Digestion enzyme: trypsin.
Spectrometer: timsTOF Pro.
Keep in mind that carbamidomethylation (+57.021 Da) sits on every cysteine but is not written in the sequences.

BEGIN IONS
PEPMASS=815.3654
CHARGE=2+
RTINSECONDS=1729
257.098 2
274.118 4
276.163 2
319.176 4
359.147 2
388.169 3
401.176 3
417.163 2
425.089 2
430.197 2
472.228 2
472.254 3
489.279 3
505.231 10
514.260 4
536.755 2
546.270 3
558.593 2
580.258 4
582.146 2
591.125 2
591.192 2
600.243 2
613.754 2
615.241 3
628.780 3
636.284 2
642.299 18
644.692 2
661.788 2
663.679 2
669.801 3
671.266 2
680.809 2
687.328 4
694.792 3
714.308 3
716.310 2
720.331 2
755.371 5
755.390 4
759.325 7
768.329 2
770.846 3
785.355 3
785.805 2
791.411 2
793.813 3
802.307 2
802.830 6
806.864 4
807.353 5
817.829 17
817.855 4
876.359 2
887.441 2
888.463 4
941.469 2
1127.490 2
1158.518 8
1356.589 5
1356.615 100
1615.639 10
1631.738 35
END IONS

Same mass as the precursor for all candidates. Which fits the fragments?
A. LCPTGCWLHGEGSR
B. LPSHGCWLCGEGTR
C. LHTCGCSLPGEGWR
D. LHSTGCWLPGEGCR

Choice A, LCPTGCWLHGEGSR. b and y ion matches: 9 for A, 1 for B, 0 for C and 0 for D.

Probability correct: 99%
Assigned peaks: b_2 274.118; y_3 319.176; y_4-H2O 430.197; b_4 472.228; y_5 505.231; y_6 642.299; y_12-H2O++ 669.801; b_6-H2O 671.266; y_7 755.371; parent-NH3++ 806.864; y_8 941.469; y_10 1158.518; y_12 1356.615